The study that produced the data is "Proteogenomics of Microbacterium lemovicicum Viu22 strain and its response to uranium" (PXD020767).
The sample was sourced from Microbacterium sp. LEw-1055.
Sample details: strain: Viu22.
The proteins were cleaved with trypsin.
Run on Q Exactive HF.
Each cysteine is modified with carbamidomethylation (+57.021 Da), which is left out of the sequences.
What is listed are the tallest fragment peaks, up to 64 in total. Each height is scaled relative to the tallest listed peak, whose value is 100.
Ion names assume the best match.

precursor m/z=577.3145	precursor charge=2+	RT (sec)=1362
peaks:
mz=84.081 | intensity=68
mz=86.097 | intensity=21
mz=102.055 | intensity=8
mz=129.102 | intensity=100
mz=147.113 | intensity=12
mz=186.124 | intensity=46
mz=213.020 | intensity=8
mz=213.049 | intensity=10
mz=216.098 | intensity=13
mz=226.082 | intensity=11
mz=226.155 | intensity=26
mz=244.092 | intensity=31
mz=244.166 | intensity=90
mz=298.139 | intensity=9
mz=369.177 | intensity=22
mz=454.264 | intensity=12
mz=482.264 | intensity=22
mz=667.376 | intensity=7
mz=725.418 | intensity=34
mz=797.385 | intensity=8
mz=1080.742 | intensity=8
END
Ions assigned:
129.102,y1-18
244.166,y2
84.081,K-17 immonium
725.418,y7
244.092,b2
226.155,y2-18
482.264,int PEAAL
369.177,int PEAA
86.097,L/I immonium
216.098,a2
147.113,y1
226.082,b2-18
298.139,int PEA
797.385,b8
102.055,E immonium
Best match: NEGKPEAALPK [very strong, 99%]
Formula: C50H84N14O17
Precursor error: +0.5 ppm
Intensity explained: 84%
Measured neutral mass: 1152.614 Da